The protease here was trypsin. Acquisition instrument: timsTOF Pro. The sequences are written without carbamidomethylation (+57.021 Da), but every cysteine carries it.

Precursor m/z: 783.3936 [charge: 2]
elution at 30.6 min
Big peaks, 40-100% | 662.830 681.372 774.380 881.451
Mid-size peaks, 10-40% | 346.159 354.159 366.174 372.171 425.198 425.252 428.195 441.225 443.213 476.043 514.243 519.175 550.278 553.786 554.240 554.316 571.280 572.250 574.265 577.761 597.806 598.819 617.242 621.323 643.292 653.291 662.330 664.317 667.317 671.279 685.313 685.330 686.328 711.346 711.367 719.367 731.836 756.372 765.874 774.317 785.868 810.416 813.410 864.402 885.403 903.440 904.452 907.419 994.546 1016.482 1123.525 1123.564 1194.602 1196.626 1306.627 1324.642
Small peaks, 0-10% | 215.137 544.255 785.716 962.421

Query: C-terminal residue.
R, that is, arginine.

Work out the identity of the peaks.
a2: 215.137
b3-H2O: 354.159
b3: 372.171
b4-H2O: 425.198
y3: 425.252
y7(2+): 441.225
b4: 443.213
a5: 544.255
y9-NH3(2+): 553.786
b5-H2O: 554.240
b5: 572.250
y10(2+): 597.806
y11(2+): 662.330
y11(2+)+i: 662.830
b6-H2O: 667.317
y5: 681.372
b6: 685.330
b7: 756.372
precursor-H2O(2+): 774.380
y6: 810.416
y7: 881.451
b8: 885.403
y8: 994.546
b10-H2O: 1123.525
y9: 1123.564
y10: 1194.602
y11-NH3: 1306.627

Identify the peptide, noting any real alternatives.
1. ELEAELAEQQHLR | secure, 99%